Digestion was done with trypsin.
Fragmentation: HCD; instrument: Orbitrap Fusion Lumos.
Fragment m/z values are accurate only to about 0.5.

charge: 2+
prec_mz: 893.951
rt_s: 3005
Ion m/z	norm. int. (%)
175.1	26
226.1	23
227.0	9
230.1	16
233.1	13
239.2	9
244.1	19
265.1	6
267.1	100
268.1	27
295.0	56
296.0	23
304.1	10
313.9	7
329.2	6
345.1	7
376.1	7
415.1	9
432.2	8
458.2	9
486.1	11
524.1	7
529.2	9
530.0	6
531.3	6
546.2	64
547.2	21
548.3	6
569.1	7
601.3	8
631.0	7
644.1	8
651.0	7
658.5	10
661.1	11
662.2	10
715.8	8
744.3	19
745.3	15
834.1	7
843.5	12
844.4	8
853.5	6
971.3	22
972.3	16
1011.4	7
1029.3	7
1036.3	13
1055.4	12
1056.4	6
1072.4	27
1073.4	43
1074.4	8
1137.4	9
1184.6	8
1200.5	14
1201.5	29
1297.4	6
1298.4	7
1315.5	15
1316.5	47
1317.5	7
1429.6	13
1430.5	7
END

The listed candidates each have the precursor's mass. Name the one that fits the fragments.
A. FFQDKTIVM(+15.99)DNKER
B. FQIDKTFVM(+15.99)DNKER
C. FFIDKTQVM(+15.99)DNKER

Candidate C: FFIDKTQVM(+15.99)DNKER.

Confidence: very high
Fragment matches: 175.1 = y1 | 304.1 = y2 | 432.2 = y3 | 546.2 = y4 | 661.1 = y5 | 295.0 = b2 | 651.0 = b5 | 415.1 = y3-NH3 | 529.2 = y4-NH3 | 644.1 = y5-NH3 | 267.1 = a2 | 547.2 = y4 13C